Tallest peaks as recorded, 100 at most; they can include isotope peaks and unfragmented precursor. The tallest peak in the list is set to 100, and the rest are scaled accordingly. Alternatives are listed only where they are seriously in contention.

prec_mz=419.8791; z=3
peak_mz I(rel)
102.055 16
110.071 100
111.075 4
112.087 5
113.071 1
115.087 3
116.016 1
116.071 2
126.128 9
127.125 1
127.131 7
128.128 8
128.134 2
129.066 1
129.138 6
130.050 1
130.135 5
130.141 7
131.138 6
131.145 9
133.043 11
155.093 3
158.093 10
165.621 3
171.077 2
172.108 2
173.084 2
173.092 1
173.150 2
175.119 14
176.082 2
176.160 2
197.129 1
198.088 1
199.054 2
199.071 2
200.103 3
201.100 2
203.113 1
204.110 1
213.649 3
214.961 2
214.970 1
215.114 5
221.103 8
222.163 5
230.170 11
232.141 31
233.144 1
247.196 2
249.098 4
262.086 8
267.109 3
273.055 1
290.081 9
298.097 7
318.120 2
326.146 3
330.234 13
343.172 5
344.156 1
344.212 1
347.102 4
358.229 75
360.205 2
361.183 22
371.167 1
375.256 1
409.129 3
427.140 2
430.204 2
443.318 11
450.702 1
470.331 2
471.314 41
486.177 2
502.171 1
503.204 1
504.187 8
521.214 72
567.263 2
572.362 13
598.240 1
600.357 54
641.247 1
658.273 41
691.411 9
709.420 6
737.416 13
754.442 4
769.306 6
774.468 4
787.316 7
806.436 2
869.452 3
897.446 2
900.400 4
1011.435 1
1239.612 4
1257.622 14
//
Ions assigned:
* 175.119 = y1
* 232.141 = y2
* 361.183 = y3
* 521.214 = y4
* 658.273 = y5
* 787.316 = y6
* 900.400 = y7
* 450.702 = y7(2+)
* 358.229 = b1
* 471.314 = b2
* 600.357 = b3
* 737.416 = b4
* 897.446 = b5
* 158.093 = y1-NH3
* 215.114 = y2-NH3
* 343.172 = y3-H2O
* 344.156 = y3-NH3
* 503.204 = y4-H2O
* 504.187 = y4-NH3
* 641.247 = y5-NH3
* 769.306 = y6-H2O
* 360.205 = b4-H2O(2+)
* 330.234 = a1
* 443.318 = a2
* 572.362 = a3
* 709.420 = a4
* 869.452 = a5
* 1257.622 = precursor
* 249.098 = internal-EH-H2O
* 262.086 = internal-C[Carbamidomethyl]E-CO
* 267.109 = internal-EH
* 290.081 = internal-C[Carbamidomethyl]E
* 298.097 = internal-HC[Carbamidomethyl]
* 347.102 = internal-C[Carbamidomethyl]EG
* 409.129 = internal-EHC[Carbamidomethyl]-H2O
* 427.140 = internal-EHC[Carbamidomethyl]
* 102.055 = Imm-E
* 110.071 = Imm-H
* 112.087 = Imm-R-NH3
* 133.043 = Imm-C(cam)
* 230.170 = tag ion
* 126.128 = tag reporter
* 127.125 = tag reporter
* 127.131 = tag reporter
* 128.128 = tag reporter
* 128.134 = tag reporter
* 129.138 = tag reporter
* 130.135 = tag reporter
* 130.141 = tag reporter
* 131.138 = tag reporter
* 131.145 = tag reporter
* 111.075 = Imm-H M+1
* 233.144 = y2 M+1
Peptide candidates:
1) [TMT6plex]-QIEHC[Carbamidomethyl]EGR (confidence 0.99)
Modified residues: a TMT 6/10/11-plex tag on the N-terminus and carbamidomethylation on C5
Chemical formula: C48[13C]4H85N16[15N]O17S
Backbone bonds with an ion: 7 of 7
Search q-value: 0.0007
Protein: Desmoplakin (DSP, P15924)
Order not shown by the fragments: none

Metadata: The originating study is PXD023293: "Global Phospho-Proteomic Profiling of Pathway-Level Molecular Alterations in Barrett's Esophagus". The sample originates from Homo sapiens. The sample: material: esophageal biopsy; multiplexed: Barrett's esophagus, paired adjacent normal and non-Barrett's control biopsies. Protein cleavage by trypsin. Instrument used: Q Exactive HF-X. The peak lists were processed by MaxQuant, which moves fragments of known charge to their 1+ m/z.